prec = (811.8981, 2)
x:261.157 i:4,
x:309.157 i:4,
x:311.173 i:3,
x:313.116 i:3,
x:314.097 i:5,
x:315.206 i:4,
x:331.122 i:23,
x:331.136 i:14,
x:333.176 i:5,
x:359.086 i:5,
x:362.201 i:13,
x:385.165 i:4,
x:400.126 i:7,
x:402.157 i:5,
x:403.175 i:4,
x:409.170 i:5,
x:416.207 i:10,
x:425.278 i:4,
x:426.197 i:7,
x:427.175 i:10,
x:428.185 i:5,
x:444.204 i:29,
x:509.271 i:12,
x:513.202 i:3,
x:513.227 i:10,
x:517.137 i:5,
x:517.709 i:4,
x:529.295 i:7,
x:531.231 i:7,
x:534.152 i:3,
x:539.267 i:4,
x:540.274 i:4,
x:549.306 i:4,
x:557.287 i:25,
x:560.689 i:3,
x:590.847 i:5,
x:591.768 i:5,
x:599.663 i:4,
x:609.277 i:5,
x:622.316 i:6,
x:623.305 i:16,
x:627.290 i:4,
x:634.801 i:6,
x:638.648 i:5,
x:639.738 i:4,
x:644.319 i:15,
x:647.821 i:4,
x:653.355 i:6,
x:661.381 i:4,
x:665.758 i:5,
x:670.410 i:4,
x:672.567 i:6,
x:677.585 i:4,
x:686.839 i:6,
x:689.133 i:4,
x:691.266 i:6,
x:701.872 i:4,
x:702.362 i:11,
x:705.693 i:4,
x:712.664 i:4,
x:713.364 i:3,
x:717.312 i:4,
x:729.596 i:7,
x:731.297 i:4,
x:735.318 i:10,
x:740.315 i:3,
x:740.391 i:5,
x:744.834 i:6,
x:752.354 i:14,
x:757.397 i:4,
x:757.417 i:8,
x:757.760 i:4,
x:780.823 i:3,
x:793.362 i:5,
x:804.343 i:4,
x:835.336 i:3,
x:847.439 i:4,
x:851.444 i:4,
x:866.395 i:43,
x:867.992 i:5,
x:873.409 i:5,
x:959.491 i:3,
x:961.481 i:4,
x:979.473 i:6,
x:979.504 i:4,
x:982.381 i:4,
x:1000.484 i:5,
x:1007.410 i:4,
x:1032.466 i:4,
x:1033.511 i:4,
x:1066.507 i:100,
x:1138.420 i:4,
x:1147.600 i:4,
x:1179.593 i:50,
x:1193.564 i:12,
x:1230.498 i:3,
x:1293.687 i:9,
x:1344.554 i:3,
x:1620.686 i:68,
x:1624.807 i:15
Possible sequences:
1. SDQLLSLNENFTNK: 99%
Cleavages seen: 10 of 13
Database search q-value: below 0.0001
Protein match: Thyroid hormone receptor interactor 11 (TRIP11, A0A3Q1MQ84)
Fragment assignments: 261.157 [y2]; 313.116 [b3-H2O]; 314.097 [b3-NH3]; 331.122 [b3]; 362.201 [y3]; 416.207 [a4]; 426.197 [b4-H2O]; 427.175 [b4-NH3]; 444.204 [b4]; 509.271 [y4]; 529.295 [a5]; 557.287 [b5]; 623.305 [y5]; 627.290 [b6-NH3]; 644.319 [b6]; 701.872 [y12-H2O²⁺]; 702.362 [y12-NH3²⁺]; 735.318 [y6-NH3]; 752.354 [y6]; 757.397 [b7]; 866.395 [y7]; 979.473 [y8]; 1000.484 [b9]; 1066.507 [y9]; 1179.593 [y10]

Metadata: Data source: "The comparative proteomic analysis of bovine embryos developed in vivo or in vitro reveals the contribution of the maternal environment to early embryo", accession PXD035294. The analysed material came from Bos taurus. Sample conditions: material: pool of 4 embryos; time: 4-6 cell stage. Proteolysis was carried out with trypsin. MS instrument: timsTOF.